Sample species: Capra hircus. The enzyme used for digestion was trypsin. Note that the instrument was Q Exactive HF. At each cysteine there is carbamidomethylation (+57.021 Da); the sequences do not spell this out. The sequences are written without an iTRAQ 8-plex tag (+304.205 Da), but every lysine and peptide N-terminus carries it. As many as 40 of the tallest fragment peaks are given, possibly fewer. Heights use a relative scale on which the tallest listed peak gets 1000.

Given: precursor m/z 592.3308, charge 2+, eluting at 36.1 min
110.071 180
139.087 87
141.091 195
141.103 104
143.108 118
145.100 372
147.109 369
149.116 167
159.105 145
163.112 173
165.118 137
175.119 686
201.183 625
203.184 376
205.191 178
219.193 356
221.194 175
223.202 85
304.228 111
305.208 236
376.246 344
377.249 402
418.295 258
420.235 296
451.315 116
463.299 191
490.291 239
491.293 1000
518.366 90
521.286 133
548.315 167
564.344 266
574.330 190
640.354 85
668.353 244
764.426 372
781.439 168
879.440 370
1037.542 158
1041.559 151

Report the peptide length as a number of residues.
The peptide has 7 residues.

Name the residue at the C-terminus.
Arginine, symbol R.

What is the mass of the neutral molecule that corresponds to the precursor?
Using (m/z − 1.00728) × 2, the mass is 1182.647 Da.

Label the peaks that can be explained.
175.119 = y1; 764.426 = y6; 420.235 = b1; 521.286 = b2; 668.353 = b3; 781.439 = b4; 640.354 = a3

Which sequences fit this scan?
DTFLVER
Match probability: 0.98
Not ruled out: none found

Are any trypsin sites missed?
Missed cleavages: none.

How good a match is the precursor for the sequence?
By calculation the m/z is 592.3348, which means an error of -6.8 ppm.